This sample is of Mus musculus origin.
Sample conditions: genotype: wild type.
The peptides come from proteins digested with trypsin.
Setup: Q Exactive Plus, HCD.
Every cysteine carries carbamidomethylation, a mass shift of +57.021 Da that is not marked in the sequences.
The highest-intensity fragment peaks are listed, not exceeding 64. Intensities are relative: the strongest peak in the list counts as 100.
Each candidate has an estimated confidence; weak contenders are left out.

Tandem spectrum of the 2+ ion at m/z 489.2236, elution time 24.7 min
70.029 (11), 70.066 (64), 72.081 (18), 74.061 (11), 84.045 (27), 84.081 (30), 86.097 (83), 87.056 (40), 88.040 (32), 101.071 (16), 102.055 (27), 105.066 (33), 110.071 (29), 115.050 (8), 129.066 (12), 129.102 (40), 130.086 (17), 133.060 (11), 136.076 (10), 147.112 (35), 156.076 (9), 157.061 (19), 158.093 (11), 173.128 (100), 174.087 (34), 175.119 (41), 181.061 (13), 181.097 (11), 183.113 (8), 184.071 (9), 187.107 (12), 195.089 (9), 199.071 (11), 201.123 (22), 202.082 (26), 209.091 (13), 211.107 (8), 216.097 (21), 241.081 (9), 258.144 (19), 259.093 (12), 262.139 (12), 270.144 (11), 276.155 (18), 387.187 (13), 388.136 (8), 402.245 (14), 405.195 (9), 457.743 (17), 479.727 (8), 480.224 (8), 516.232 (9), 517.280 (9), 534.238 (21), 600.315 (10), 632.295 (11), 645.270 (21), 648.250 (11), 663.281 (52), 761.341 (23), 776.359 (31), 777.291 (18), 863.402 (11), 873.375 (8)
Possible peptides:
1) NSIEEEEK: 99%
Mods: none; Formula: C39H64N10O19; Mass error: -2.3 ppm; Matched intensity: 44%; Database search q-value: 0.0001; Protein: Proton myo-inositol cotransporter (Slc2a13, Q3UHK1); Residues: 286-293; Neutral mass: 976.433 Da
Peak identities: 147.112 [y1] | 276.155 [y2] | 405.195 [y3] | 534.238 [y4] | 663.281 [y5] | 776.359 [y6] | 863.402 [y7] | 202.082 [b2] | 129.102 [y1-H2O] | 130.086 [y1-NH3] | 258.144 [y2-H2O] | 387.187 [y3-H2O] | 516.232 [y4-H2O] | 645.270 [y5-H2O] | 184.071 [b2-H2O] | 87.056 [a1] | 174.087 [a2] | 480.224 [precursor-H2O(2+)] | 388.136 [int. EEE] | 84.045 [Imm-E-H2O] | 84.081 [Imm-K-NH3] | 86.097 [Imm-L/I] | 102.055 [Imm-E]